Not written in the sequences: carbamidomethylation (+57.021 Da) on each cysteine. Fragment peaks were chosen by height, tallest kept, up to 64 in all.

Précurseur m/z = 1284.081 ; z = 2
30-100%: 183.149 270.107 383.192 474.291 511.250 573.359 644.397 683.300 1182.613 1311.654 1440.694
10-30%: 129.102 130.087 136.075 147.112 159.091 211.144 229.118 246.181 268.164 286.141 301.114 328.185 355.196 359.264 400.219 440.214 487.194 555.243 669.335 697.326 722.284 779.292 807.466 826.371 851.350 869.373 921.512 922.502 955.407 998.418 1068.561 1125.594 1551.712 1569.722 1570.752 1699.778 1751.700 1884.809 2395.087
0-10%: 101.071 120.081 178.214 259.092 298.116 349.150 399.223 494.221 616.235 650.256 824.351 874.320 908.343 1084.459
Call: GDPIGDQWEEEEGGFNYAVDLVK (0.99)
Chemical formula: C114H163N27O41
Backbone bonds with an ion: 20 of 22
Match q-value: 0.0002
Stretches of unproven order: G1-D2, F15-N16
Annotation:
- b4, 383.19
- internal-PI-CO, 183.15
- y11, 1182.61
- y4, 474.29
- b3, 270.11
- y6, 644.40
- y5, 573.36
- b7, 683.30
- y12, 1311.65
- internal-PIGDQ, 511.25
- y13, 1440.69
- y7, 807.47
- internal-PI, 211.14
- y3, 359.26
- b8, 869.37
- y2, 246.18
- y1, 147.11
- y10, 1125.59
- b9, 998.42
- a4, 355.20
- internal-GDQ, 301.11
- internal-PIGDQW, 697.33
- b5, 440.21
- internal-GDQW, 487.19
- internal-IGD, 286.14
- internal-VDL, 328.19
- internal-PIG, 268.16
- y14, 1569.72
- b6, 555.24
- y21, 2395.09
- Y immonium, 136.08
- y1-H2O, 129.10
- y9, 1068.56
- y14-H2O, 1551.71
- y1-NH3, 130.09
- W immonium, 159.09
- internal-DL, 229.12
- internal-EE, 259.09
- internal-AVDL, 399.22
- F immonium, 120.08
- Q immonium, 101.07
- internal-NYA, 349.15

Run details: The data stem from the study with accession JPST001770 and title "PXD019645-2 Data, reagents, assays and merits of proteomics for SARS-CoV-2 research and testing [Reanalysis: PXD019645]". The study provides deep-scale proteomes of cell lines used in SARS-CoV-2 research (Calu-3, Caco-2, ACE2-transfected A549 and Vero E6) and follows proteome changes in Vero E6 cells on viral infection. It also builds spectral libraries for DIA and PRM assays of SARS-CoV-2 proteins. The protease used was trypsin. Mass spectrometer used: Orbitrap Fusion Lumos.